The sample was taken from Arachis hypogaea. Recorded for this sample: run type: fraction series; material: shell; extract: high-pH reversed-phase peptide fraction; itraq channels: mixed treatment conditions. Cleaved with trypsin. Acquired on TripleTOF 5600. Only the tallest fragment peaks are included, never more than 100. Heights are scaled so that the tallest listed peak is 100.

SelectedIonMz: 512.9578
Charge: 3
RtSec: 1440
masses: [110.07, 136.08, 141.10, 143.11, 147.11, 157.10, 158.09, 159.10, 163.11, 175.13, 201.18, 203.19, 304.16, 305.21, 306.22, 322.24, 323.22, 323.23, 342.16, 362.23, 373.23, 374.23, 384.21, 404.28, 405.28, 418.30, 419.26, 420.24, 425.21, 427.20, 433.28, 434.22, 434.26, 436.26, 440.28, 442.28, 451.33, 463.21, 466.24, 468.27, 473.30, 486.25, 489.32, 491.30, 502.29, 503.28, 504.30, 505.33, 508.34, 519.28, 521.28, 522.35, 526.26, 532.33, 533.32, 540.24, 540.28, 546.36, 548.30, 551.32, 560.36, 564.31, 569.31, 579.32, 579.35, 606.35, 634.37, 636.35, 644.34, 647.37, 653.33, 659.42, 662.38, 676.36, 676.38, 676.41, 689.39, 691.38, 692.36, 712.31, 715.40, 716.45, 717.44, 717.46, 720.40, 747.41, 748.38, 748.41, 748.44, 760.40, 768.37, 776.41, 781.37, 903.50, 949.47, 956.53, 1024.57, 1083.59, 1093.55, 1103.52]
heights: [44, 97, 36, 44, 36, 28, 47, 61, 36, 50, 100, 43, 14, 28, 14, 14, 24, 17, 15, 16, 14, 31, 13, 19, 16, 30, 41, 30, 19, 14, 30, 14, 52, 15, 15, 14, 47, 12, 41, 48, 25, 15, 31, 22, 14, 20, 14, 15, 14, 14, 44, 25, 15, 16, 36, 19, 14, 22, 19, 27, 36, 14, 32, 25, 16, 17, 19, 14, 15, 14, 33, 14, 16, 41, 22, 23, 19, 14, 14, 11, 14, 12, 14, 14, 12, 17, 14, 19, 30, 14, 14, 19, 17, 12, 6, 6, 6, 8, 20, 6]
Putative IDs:
1. [iTRAQ8plex]-ESLGGLPLYQR, probability 99%
Theoretical neutral mass: 1535.8614 Da | Error: -6.4 ppm | Backbone bonds with an ion: 8 of 10 | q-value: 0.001 | Protein match: Cytochrome b-c1 complex subunit 7 (Ahy_A06g030365, A0A445CVZ9) | Residues: 110-120 | Species: Arachis hypogaea | Measured neutral mass: 1535.852 Da | Stretches of unproven order: Y9-R11
Fragment annotation: 136.08 imm Y | 158.09 y1-NH3 | 434.26 b1 | 466.24 y3 | 503.28 b2-H2O | 521.28 b2 | 579.32 y4 | 634.37 b3 | 676.38 y5 | 691.38 b4 | 748.41 b5 | 903.50 y8